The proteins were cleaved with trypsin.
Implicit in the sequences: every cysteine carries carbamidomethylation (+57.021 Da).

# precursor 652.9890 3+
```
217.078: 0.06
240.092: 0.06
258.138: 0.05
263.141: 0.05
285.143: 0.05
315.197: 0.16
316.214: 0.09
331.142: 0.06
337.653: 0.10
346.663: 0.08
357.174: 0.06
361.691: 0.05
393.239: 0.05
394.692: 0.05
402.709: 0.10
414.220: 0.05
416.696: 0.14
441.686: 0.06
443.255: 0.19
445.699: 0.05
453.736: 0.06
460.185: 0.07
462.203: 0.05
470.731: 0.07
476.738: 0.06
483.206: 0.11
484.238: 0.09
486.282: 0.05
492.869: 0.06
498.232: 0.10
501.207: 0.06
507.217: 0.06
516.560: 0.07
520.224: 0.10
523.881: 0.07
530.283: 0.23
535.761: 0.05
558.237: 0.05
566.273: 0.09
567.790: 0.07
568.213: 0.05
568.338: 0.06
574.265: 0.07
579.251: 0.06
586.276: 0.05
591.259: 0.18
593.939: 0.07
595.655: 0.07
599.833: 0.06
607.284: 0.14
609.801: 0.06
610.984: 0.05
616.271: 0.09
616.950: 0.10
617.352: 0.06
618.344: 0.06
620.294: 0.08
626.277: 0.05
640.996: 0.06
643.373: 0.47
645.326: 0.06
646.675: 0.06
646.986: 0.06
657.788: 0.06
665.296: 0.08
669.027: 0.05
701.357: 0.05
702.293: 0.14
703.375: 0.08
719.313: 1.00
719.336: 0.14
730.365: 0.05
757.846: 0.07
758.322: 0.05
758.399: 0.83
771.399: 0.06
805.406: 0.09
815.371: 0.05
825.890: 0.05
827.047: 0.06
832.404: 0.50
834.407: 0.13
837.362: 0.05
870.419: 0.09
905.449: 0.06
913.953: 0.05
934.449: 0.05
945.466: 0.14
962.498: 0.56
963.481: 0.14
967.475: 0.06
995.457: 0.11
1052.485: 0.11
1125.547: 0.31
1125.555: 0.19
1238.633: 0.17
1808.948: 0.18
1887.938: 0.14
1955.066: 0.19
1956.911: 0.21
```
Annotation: y3 +PAK = 315.197; y4 +Q = 443.255; y5 +S = 530.283; y6 +I = 643.373; y7 +D = 758.399; y8 +F = 905.449; y9 +G = 962.498; y10 +Y = 1125.555; y11 +I = 1238.633; b4 = 520.224; b5 +A = 591.259; b6 +Q = 719.313; b7 +I = 832.404; b7++ = 416.696; b8 +Y = 995.457; b8++ = 498.232; b9 +G = 1052.485; b11++ +FD = 657.788; b13++ +IS = 757.846; b15++ +QP = 870.419; y9-NH3 = 945.466; b6-NH3 = 702.293; b7-NH3 = 815.371; parent-H2O+++ = 646.986; internal MAQ = 331.142; internal EMAQ = 460.185
Ranked matches:
- MKEMAQIYGFDISQPAK: 0.99
Mods: none | Molecular formula: C87H137N21O26S2 | Calculated mass: 1955.9485 Da | Bond coverage: 12 of 16 | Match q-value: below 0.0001 | Precursor neutral mass: 1955.945 Da